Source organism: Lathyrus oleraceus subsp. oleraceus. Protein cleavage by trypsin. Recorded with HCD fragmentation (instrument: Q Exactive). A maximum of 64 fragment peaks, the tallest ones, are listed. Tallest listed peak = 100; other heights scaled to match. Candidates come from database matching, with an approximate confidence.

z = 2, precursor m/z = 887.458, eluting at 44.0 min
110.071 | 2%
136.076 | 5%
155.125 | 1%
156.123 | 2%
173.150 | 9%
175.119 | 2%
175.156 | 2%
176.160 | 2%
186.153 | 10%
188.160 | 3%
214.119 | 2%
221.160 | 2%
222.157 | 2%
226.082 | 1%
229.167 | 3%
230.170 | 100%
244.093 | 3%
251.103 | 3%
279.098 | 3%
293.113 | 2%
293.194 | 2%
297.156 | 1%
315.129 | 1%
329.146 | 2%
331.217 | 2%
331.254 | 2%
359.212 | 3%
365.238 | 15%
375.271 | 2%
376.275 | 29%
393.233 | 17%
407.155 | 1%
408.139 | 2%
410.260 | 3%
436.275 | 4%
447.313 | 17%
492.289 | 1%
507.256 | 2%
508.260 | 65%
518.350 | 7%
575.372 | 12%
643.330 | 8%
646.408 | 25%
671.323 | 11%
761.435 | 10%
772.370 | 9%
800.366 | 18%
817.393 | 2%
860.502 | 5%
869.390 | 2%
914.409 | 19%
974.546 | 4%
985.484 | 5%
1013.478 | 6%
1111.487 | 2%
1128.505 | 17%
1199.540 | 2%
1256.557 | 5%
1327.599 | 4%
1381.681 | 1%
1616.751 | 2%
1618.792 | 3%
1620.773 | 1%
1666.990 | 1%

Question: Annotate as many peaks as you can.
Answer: 376.28: y(1), 447.31: y(2), 518.35: y(3), 575.37: y(4), 646.41: y(5), 761.44: y(6), 860.50: y(7), 974.55: y(8), 1381.68: y(11), 393.23: b(1), 508.26: b(2), 671.32: b(3), 800.37: b(4), 914.41: b(5), 1013.48: b(6), 1128.51: b(7), 1199.54: b(8), 1256.56: b(9), 1327.60: b(10), 1111.49: b(7)-NH3, 365.24: a(1), 643.33: a(3), 772.37: a(4), 985.48: a(6), 214.12: int(NV), 226.08: int(EN-H2O), 244.09: int(EN), 251.10: int(DY-CO), 279.10: int(DY), 293.11: int(YE), 315.13: int(DAGA), 329.15: int(NVD), 407.16: int(YEN), 408.14: int(DYE), 136.08: immonium Y, 230.17: whole tag

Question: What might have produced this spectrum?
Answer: [+229.1629]-YDYENVDAGAAK[+229.1629]
Reliability: 0.99